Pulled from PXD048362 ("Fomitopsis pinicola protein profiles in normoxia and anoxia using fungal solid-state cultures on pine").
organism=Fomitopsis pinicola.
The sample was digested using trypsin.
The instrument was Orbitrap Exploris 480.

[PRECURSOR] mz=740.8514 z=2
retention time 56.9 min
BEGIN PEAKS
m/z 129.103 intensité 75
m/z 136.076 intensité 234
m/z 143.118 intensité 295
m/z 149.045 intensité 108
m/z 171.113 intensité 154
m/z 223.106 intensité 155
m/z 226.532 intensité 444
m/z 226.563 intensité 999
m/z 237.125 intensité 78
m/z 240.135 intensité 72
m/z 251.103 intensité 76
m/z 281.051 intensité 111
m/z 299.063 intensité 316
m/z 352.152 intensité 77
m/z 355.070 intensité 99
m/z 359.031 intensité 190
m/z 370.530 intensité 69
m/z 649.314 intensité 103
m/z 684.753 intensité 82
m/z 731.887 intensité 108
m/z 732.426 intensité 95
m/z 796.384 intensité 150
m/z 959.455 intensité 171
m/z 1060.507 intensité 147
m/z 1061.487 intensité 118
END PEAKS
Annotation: 649.31 y(6); 796.38 y(7); 959.46 y(8); 1060.51 y(9); 171.11 b(2); 129.10 y(1)-H2O; 240.14 b(3)-H2O; 143.12 a(2); 352.15 int(SYT); 136.08 Imm-Y
Call: GISYTYFTTDNAK 0.90
Monoisotopic mass: 1479.6882 Da; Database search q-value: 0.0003; Protein match: ATP-dependent RNA helicase DBP2-A (FOMPIDRAFT_1025306, S8DVU6); Order taken from the database: G1-I2, S3-Y4, T8-K13